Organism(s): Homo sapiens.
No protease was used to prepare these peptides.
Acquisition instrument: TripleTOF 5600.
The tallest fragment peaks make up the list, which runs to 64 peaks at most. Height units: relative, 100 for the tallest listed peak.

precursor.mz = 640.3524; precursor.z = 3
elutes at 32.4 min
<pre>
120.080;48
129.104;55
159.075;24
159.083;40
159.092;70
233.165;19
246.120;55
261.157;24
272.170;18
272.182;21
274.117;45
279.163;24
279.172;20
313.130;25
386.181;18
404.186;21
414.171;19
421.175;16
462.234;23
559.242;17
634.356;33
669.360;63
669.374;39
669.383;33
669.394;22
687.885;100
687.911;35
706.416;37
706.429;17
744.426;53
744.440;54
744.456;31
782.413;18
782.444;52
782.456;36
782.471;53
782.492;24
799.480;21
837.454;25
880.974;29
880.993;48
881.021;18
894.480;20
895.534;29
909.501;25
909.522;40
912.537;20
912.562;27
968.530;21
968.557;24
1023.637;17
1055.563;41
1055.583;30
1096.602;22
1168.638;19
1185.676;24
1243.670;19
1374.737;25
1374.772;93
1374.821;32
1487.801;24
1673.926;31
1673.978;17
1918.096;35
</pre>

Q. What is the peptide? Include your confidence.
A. {"TGSWIGLRNLDLKGEFI": 0.99}

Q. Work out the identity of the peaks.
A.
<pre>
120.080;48 Imm-F
129.104;55 ?
159.075;24 b2+
159.083;40 ?
159.092;70 Imm-W
233.165;19 ?
246.120;55 ?
261.157;24 y2-H2O+
272.170;18 ?
272.182;21 ?
274.117;45 ?
279.163;24 ?
279.172;20 y2+
313.130;25 ?
386.181;18 ?
404.186;21 ?
414.171;19 b4-H2O+
421.175;16 ?
462.234;23 int KGEF
559.242;17 ?
634.356;33 precursor-H2O+++
669.360;63 ?
669.374;39 ?
669.383;33 ?
669.394;22 ?
687.885;100 y12++
687.911;35 ?
706.416;37 y6+
706.429;17 ?
744.426;53 y13++
744.440;54 ?
744.456;31 ?
782.413;18 ?
782.444;52 ?
782.456;36 ?
782.471;53 ?
782.492;24 ?
799.480;21 ?
837.454;25 y14++
880.974;29 ?
880.993;48 y15++
881.021;18 ?
894.480;20 b16++
895.534;29 ?
909.501;25 y16++
909.522;40 ?
912.537;20 ?
912.562;27 ?
968.530;21 b9-NH3+
968.557;24 ?
1023.637;17 ?
1055.563;41 ?
1055.583;30 ?
1096.602;22 ?
1168.638;19 ?
1185.676;24 ?
1243.670;19 ?
1374.737;25 ?
1374.772;93 y12+
1374.821;32 ?
1487.801;24 y13+
1673.926;31 y14+
1673.978;17 ?
1918.096;35 ?
</pre>

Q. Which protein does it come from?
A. Low affinity immunoglobulin epsilon Fc receptor (FCER2, P06734), residues 217 to 233.